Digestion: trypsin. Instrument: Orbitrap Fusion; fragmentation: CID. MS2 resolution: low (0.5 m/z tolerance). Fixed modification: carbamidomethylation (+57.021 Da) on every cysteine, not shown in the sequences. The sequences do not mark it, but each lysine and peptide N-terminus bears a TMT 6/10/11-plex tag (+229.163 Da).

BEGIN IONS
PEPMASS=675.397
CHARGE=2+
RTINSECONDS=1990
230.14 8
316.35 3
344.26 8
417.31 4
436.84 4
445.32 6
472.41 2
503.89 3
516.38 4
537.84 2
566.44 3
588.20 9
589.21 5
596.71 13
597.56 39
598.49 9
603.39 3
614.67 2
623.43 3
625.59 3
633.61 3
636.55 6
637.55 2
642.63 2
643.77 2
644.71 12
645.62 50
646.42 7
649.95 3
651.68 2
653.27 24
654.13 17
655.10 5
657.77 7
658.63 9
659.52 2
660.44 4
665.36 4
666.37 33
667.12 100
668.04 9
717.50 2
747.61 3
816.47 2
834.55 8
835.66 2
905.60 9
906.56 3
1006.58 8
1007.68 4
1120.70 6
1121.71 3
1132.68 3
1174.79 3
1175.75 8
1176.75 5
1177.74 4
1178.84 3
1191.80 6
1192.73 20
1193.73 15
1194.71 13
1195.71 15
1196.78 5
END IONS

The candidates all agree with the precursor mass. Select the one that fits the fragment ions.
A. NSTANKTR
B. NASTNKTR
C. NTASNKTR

(C)
b and y ions matched to peaks: 10 for A, 10 for B and 15 for C.

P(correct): 99%
Fragment annotation:
* 666.37 = prec-18^2
* 905.60 = y6
* 344.26 = b1
* 834.55 = y5
* 1175.75 = b7
* 1006.58 = y7
* 445.32 = b2
* 1176.75 = b7 M+1
* 516.38 = b3
* 417.31 = a2
* 1007.68 = y7 M+1
* 503.89 = y7^2
* 316.35 = a1
* 603.39 = b4
* 906.56 = y6 M+1
* 633.61 = y3
* 747.61 = y4
* 816.47 = y5-18
* 717.50 = b5
* 835.66 = y5 M+1